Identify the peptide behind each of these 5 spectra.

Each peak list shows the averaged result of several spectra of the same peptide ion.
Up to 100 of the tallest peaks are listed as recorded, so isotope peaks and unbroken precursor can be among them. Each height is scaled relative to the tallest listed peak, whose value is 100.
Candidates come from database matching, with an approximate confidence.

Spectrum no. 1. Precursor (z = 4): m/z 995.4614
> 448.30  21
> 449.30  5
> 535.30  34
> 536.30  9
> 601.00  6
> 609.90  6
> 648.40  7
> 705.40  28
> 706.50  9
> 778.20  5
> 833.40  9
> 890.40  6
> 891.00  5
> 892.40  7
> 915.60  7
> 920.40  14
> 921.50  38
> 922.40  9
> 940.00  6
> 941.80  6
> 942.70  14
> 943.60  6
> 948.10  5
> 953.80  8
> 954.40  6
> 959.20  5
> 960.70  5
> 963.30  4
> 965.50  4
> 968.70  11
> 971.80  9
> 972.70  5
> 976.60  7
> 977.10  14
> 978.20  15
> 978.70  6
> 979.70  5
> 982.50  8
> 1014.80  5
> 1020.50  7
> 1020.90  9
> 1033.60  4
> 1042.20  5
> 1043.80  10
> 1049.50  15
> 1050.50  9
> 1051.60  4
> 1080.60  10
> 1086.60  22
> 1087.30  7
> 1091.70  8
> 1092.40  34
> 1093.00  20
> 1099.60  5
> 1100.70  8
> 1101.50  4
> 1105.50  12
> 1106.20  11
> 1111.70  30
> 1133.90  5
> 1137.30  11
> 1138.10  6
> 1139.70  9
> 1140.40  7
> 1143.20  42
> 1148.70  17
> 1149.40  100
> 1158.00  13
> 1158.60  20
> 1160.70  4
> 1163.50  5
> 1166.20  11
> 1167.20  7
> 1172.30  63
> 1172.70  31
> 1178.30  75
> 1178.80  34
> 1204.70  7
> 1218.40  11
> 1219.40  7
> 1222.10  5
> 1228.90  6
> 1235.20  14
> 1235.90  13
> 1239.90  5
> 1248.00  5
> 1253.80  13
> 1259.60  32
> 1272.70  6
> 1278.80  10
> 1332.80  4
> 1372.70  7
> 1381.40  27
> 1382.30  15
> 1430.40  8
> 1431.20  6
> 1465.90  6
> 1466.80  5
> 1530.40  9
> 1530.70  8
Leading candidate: YLTLTHNC[+57.0215]NTPWADNWLVDKGDDEAESQGLSPFGK 0.99
Matched intensity: 36%; Bond coverage: 16 of 34; Protein: Dipeptidase 1 (Dpep1, P31430)
Annotated peaks: 448.30 [y(4)], 449.30 [y(4) 13C], 535.30 [y(5)], 536.30 [y(5) 13C], 609.90 [b(10)(2+)], 648.40 [y(6)], 705.40 [y(7)], 706.50 [y(7) 13C], 833.40 [y(8)], 890.40 [y(17)(2+)], 920.40 [y(9)], 921.50 [y(25)(3+)], 940.00 [y(18)(2+)], 1049.50 [y(10)], 1050.50 [y(10) 13C], 1080.60 [y(20)-H2O(2+)], 1091.70 [b(18)-H2O(2+)], 1092.40 [b(28)(3+)], 1099.60 [b(9)-H2O], 1100.70 [b(18)(2+)], 1158.00 [b(19)(2+)], 1178.30 [b(31)(3+)], 1222.10 [b(20)(2+)], 1235.20 [y(33)(3+)], 1259.60 [b(33)(3+)], 1332.80 [y(24)(2+)], 1381.40 [y(25)(2+)], 1430.40 [b(24)(2+)], 1465.90 [b(25)(2+)], 1530.40 [b(26)(2+)]

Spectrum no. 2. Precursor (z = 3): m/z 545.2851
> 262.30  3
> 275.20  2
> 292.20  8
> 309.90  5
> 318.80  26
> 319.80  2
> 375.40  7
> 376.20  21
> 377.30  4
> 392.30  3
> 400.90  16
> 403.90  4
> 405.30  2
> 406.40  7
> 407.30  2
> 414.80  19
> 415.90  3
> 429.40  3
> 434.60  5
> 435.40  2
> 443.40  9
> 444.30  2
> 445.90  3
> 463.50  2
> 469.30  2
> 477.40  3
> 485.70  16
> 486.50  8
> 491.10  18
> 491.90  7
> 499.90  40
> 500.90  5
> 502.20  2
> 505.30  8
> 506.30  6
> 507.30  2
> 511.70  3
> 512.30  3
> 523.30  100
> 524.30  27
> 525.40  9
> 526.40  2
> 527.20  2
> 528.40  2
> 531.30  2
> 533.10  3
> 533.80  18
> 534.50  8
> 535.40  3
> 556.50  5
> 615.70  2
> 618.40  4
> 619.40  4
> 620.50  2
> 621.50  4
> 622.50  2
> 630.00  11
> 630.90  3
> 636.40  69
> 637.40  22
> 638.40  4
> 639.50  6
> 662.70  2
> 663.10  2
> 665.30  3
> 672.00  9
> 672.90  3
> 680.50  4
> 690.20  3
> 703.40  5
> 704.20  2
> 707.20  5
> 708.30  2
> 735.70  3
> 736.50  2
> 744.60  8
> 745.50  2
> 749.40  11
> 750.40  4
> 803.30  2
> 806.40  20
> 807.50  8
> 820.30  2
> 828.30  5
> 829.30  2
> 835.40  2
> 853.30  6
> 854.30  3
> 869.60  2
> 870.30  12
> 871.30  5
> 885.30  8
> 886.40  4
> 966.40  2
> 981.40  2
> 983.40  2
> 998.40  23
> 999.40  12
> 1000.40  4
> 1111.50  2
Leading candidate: YKVC[+57.0215]NYGLIFTQK 0.99
Matched intensity: 63%; Bond coverage: 8 of 12; Protein: Non-selective voltage-gated ion channel VDAC3 (Vdac3, Q9R1Z0)
Annotated peaks: 292.20 [b(2)], 318.80 [y(5)(2+)], 376.20 [y(3)], 377.30 [y(3) 13C], 403.90 [y(7)(2+)], 414.80 [b(6)(2+)], 443.40 [b(7)(2+)], 485.70 [y(8)(2+)], 499.90 [b(8)(2+)], 505.30 [y(4)-H2O], 523.30 [y(4)], 524.30 [y(4) 13C], 630.00 [b(10)(2+)], 636.40 [y(5)], 637.40 [y(5) 13C], 665.30 [b(5)], 672.00 [y(11)(2+)], 744.60 [b(12)(2+)], 749.40 [y(6)], 750.40 [y(6) 13C], 806.40 [y(7)], 807.50 [y(7) 13C], 828.30 [b(6)], 829.30 [b(6) 13C], 885.30 [b(7)], 886.40 [b(7) 13C], 998.40 [b(8)], 999.40 [b(8) 13C], 1111.50 [b(9)]

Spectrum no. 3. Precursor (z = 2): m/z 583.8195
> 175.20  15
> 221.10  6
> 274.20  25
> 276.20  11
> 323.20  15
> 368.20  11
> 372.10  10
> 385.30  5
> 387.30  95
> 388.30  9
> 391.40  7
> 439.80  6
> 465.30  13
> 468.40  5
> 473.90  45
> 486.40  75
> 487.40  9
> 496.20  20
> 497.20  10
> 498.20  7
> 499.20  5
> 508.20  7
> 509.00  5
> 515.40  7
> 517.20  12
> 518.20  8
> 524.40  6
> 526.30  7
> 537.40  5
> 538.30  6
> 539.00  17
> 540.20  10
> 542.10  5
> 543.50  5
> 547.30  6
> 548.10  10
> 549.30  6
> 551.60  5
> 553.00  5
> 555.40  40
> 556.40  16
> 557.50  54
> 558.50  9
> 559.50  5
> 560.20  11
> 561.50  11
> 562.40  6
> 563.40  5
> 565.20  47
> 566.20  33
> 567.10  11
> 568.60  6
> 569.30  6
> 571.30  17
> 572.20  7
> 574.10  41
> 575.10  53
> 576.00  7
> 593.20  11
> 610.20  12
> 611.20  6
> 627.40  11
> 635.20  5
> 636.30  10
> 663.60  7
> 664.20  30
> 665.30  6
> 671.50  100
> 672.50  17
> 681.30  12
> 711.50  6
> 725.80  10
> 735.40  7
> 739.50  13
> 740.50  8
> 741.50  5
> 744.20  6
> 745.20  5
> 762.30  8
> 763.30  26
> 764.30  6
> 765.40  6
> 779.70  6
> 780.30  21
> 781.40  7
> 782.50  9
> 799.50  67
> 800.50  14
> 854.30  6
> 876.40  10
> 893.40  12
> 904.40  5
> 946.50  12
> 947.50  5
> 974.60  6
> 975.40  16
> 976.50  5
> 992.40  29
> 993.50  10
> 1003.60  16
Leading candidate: YGFQNAVLVR 0.99
Matched intensity: 58%; Bond coverage: 9 of 9; Protein: Albumin (Alb, P02770)
Annotated peaks: 175.20 [y(1)], 221.10 [b(2)], 274.20 [y(2)], 368.20 [b(3)], 387.30 [y(3)], 388.30 [y(3) 13C], 473.90 [y(8)(2+)], 486.40 [y(4)], 487.40 [y(4) 13C], 496.20 [b(4)], 557.50 [y(5)], 558.50 [y(5) 13C], 575.10 [p-H2O(2+)], 593.20 [b(5)-NH3], 610.20 [b(5)], 611.20 [b(5) 13C], 664.20 [b(6)-NH3], 665.30 [b(6)-NH3 13C], 671.50 [y(6)], 672.50 [y(6) 13C], 681.30 [b(6)], 762.30 [b(7)-H2O], 763.30 [b(7)-NH3], 764.30 [b(7)-NH3 13C], 780.30 [b(7)], 781.40 [b(7) 13C], 782.50 [y(7)-NH3], 799.50 [y(7)], 800.50 [y(7) 13C], 876.40 [b(8)-NH3], 893.40 [b(8)], 946.50 [y(8)], 947.50 [y(8) 13C], 974.60 [b(9)-H2O], 992.40 [b(9)], 993.50 [b(9) 13C], 1003.60 [y(9)]

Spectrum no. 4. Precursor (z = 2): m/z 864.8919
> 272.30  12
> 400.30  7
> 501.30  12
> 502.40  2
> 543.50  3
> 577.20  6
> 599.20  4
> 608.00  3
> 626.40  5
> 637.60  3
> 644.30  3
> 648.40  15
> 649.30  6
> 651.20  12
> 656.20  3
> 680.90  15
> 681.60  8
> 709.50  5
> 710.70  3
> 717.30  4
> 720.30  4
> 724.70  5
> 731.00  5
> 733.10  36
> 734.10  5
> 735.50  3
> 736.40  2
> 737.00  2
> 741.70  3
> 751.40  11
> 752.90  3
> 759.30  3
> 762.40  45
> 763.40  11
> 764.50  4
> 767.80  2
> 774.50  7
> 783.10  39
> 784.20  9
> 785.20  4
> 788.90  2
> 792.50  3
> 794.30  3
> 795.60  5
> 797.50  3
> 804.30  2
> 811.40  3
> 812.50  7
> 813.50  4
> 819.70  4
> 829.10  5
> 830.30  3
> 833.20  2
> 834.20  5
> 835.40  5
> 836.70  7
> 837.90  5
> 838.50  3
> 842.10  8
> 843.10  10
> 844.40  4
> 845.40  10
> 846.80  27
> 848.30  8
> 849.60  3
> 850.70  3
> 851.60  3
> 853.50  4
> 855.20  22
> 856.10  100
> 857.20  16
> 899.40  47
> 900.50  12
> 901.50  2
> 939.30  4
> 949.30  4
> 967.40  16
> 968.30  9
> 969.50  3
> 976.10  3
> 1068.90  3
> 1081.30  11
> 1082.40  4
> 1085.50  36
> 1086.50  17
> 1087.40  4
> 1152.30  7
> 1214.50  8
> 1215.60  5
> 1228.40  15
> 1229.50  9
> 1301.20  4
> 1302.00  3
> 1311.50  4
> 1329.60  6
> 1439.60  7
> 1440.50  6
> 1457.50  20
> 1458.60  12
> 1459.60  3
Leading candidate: YTYSEWHNFTQPR 0.99
Matched intensity: 59%; Bond coverage: 11 of 12
Annotated peaks: 272.30 [y(2)], 501.30 [y(4)], 502.40 [y(4) 13C], 644.30 [b(5)], 648.40 [y(5)], 649.30 [y(5) 13C], 651.20 [y(10)(2+)], 733.10 [y(11)(2+)], 762.40 [y(6)], 763.40 [y(6) 13C], 783.10 [y(12)(2+)], 856.10 [p-H2O(2+)], 899.40 [y(7)], 900.50 [y(7) 13C], 949.30 [b(7)-H2O], 967.40 [b(7)], 968.30 [b(7) 13C], 1081.30 [b(8)], 1082.40 [b(8) 13C], 1085.50 [y(8)], 1086.50 [y(8) 13C], 1214.50 [y(9)], 1215.60 [y(9) 13C], 1228.40 [b(9)], 1229.50 [b(9) 13C], 1311.50 [b(10)-H2O], 1329.60 [b(10)], 1439.60 [b(11)-H2O], 1457.50 [b(11)], 1458.60 [b(11) 13C]

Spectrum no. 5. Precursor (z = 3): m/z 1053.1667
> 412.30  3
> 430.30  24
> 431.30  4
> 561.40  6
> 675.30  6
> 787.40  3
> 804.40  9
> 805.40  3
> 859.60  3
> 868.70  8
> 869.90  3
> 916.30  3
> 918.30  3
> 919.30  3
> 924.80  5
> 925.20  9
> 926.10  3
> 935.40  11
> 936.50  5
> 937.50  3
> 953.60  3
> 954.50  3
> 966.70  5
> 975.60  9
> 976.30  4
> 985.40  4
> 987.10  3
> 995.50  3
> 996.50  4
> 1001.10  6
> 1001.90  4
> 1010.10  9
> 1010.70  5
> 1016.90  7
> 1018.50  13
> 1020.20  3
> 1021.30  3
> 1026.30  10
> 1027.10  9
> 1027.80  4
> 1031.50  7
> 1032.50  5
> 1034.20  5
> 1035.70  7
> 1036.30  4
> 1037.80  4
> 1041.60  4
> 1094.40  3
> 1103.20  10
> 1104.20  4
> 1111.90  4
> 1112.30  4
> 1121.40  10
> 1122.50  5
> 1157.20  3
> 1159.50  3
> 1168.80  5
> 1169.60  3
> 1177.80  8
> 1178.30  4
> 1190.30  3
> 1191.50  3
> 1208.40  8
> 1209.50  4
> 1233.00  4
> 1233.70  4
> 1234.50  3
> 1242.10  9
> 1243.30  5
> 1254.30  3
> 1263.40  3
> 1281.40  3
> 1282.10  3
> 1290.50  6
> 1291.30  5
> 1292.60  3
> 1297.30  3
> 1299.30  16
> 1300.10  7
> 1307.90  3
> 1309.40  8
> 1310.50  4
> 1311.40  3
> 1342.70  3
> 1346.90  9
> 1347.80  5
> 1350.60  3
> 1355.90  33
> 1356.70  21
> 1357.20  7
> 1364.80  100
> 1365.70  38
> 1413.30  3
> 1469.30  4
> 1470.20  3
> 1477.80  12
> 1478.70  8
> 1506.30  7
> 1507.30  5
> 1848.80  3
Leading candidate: YLATLDTLSGHTVYEAITSWMENMPEGK 0.99
Matched intensity: 49%; Bond coverage: 12 of 27; Protein: Amino acid transporter heavy chain SLC3A1 (Slc3a1, Q64319)
Annotated peaks: 430.30 [y(4)], 431.30 [y(4) 13C], 675.30 [y(6)], 804.40 [y(7)], 805.40 [y(7) 13C], 925.20 [b(17)(2+)], 935.40 [y(8)], 936.50 [y(8) 13C], 975.60 [b(18)(2+)], 1010.10 [b(19)-H2O(2+)], 1035.70 [b(10)], 1103.20 [b(20)-H2O(2+)], 1121.40 [y(9)], 1122.50 [y(9) 13C], 1191.50 [y(10)-NH3], 1208.40 [y(10)], 1209.50 [y(10) 13C], 1242.10 [b(22)(2+)], 1299.30 [b(23)(2+)], 1309.40 [y(11)], 1310.50 [y(11) 13C], 1346.90 [y(24)-NH3(2+)], 1355.90 [b(24)-H2O(2+)], 1364.80 [b(24)(2+)], 1413.30 [b(25)(2+)], 1477.80 [b(26)(2+)], 1506.30 [b(27)(2+)], 1848.80 [b(17)]

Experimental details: Taxon: Rattus norvegicus. Note that fragmentation was by CID. Fragment tolerance: 0.5 m/z.